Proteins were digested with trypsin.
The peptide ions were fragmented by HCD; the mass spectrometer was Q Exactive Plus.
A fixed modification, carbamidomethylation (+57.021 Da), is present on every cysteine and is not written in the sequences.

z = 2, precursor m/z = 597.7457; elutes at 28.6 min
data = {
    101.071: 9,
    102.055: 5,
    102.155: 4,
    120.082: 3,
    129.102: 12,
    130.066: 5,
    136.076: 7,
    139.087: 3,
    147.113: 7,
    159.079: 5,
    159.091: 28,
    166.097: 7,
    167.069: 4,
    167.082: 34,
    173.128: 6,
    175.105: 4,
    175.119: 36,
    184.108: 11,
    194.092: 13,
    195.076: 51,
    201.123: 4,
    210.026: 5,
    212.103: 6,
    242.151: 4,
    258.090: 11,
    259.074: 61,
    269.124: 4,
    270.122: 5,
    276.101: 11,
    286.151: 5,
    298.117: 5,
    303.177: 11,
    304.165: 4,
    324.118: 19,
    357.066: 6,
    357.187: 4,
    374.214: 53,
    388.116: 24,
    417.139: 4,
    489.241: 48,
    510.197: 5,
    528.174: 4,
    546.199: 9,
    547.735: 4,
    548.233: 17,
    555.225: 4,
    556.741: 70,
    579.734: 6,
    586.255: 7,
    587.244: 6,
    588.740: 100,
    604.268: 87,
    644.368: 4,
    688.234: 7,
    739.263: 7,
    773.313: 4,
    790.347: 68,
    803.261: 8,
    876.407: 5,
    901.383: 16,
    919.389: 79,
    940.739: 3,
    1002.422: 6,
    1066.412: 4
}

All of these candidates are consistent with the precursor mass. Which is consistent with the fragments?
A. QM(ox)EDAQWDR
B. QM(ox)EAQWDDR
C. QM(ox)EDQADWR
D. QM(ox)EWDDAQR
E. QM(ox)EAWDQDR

D: QM(ox)EWDDAQR.

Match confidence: 0.99
Identified fragments: [(101.071, "a1"), (102.055, "imm. E"), (159.091, "imm. W"), (175.119, "y1"), (212.103, "b2-CH4SO"), (258.090, "b2-H2O"), (259.074, "b2-NH3"), (276.101, "b2"), (286.151, "y2-NH3"), (303.177, "y2"), (357.187, "y3-NH3"), (374.214, "y3"), (388.116, "b3-NH3"), (417.139, "int. WDD"), (489.241, "y4"), (586.255, "y5-H2O"), (587.244, "y5-NH3"), (588.740, "p-H2O 2+"), (604.268, "y5"), (688.234, "b5-H2O"), (790.347, "y6"), (803.261, "b6-H2O"), (901.383, "y7-H2O"), (919.389, "y7"), (1002.422, "y8-CH4SO")]